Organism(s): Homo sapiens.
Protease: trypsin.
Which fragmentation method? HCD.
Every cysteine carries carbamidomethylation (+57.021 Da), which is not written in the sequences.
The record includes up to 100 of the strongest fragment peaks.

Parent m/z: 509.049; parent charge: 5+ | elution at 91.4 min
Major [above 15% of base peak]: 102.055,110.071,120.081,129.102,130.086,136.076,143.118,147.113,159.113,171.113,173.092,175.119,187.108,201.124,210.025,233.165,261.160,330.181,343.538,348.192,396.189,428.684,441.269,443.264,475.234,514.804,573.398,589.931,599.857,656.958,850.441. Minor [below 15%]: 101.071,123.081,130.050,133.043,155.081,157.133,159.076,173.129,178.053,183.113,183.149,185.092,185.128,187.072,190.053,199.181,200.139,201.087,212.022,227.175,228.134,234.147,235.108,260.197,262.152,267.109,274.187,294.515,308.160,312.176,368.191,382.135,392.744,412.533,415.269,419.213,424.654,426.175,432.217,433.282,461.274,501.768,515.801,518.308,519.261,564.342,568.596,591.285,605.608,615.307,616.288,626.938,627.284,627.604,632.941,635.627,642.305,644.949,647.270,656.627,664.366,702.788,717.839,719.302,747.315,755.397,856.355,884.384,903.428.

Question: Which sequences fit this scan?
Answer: IFSIIAEGEM(ox)HEAIKHEDPCAK 99%

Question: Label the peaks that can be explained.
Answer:
ion	m/z
imm(E)	102.055
imm(H)	110.071
imm(F)	120.081
y1-18	129.102
y1-17	130.086
imm(C(cam))	133.043
y1	147.113
y2-18	200.139
y2-17	201.124
a2	233.165
b2	261.160
b3-18	330.181
b3	348.192
int HED	382.135
y7^2+	428.684
a4	433.282
b4-18	443.264
b4	461.274
y4	475.234
y15^3+	589.931
y16^3+	632.941
y17^3+	656.627
y17^3+ isotope	656.958
y12^2+	717.839
y6	719.302
y7	856.355
y15^2+	884.384

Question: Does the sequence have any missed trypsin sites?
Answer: 1 in total, after K15.

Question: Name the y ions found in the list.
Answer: y1, y4, y6, y7, y12, y15, y16 and y17.

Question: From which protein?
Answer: Importin-5 (IPO5, O00410), residues 1038 to 1059.

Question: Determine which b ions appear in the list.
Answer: b2, b3 and b4.